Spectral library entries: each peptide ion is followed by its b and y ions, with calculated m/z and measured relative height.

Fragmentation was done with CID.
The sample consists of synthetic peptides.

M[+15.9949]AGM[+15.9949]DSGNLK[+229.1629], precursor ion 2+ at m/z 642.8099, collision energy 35
219.080/90 [b2]
276.101/100 [b3]
376.276/999 [y1]
423.137/170 [b4]
431.745/80 [y6^2+]
489.360/420 [y2]
505.263/70 [y7^2+]
533.774/300 [y8^2+]
538.164/240 [b5]
569.292/110 [y9^2+]
603.403/270 [y3]
625.196/879 [b6]
660.424/360 [y4]
682.217/60 [b7]
747.456/549 [y5]
796.260/140 [b8]
862.483/440 [y6]
909.344/310 [b9]
1009.519/100 [y7]
1066.540/220 [y8]
1137.577/60 [y9]

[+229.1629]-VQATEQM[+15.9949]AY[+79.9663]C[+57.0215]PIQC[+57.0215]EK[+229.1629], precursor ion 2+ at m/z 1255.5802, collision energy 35
376.276/110 [y1]
457.297/180 [b2]
505.318/90 [y2]
528.334/160 [b3]
629.382/200 [b4]
665.349/390 [y3]
758.425/460 [b5]
793.408/689 [y4]
886.483/539 [b6]
906.492/40 [y5]
941.393/40 [y12^2+]
1003.544/999 [y6]
1033.519/230 [b7]
1091.464/10 [y15^2+]
1104.556/230 [b8]
1163.575/729 [y7]
1347.585/320 [b9]
1406.605/220 [y8]
1477.642/250 [y9]
1507.616/220 [b10]
1624.677/130 [y10]
1717.753/390 [b12]
1845.811/110 [b13]
1881.778/30 [y12]
1982.826/80 [y13]

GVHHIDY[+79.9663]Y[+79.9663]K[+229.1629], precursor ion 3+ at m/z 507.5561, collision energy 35
157.097/20 [b2]
216.111/130 [b4^2+]
294.156/50 [b3]
330.167/110 [b6^2+]
376.276/440 [y1]
431.215/529 [b4]
431.671/210 [y3^2+]
451.681/340 [b7^2+]
489.185/999 [y4^2+]
544.299/230 [b5]
545.727/190 [y5^2+]
573.196/230 [b8^2+]
614.256/250 [y6^2+]
619.305/350 [y2]
659.326/200 [b6]
682.786/609 [y7^2+]
862.335/80 [y3]
902.356/30 [b7]
977.362/20 [y4]
1090.446/30 [y5]

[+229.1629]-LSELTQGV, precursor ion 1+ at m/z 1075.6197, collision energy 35
343.254/70 [b1]
430.286/100 [b2]
559.329/599 [b3]
672.413/629 [b4]
733.373/40 [y7]
773.461/629 [b5]
901.519/999 [b6]
958.541/639 [b7]

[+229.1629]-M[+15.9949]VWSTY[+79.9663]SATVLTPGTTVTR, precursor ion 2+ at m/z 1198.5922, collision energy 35
375.235/10 [y3]
377.206/20 [b1]
473.272/100 [y9^2+]
476.283/40 [y4]
634.352/40 [y6]
662.353/60 [b3]
731.405/390 [y7]
749.385/50 [b4]
824.403/20 [y15^2+]
832.452/260 [y8]
850.433/30 [b5]
867.919/40 [y16^2+]
945.536/260 [y9]
1010.493/50 [y18^2+]
1044.605/90 [y10]
1093.463/70 [b6]
1145.652/370 [y11]
1180.495/999 [b7]
1216.690/40 [y12]
1251.532/30 [b8]
1303.722/50 [y13]
1352.579/30 [b9]
1451.648/80 [b10]
1546.751/80 [y14]
1564.732/130 [b11]
1647.799/170 [y15]
1665.780/40 [b12]
1734.831/100 [y16]
1762.832/10 [b13]
1920.910/70 [y17]

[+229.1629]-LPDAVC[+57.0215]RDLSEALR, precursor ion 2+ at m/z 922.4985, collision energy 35
343.254/170 [b1]
359.240/120 [y3]
488.283/10 [y4]
555.334/529 [b3]
575.315/30 [y5]
578.803/30 [b8^2+]
626.371/20 [b4]
645.335/999 [y11^2+]
678.861/10 [b10^2+]
688.399/649 [y6]
702.849/10 [y12^2+]
725.440/50 [b5]
743.382/60 [b11^2+]
751.375/210 [y13^2+]
778.901/60 [b12^2+]
803.426/140 [y7]
835.443/150 [b13^2+]
885.470/40 [b6]
959.527/20 [y8]
1041.571/60 [b7]
1119.557/10 [y9]
1156.598/529 [b8]
1269.682/20 [b9]
1289.663/380 [y11]
1356.714/10 [b10]
1404.690/20 [y12]
1485.757/230 [b11]
1501.743/60 [y13]
1556.794/30 [b12]
1669.878/170 [b13]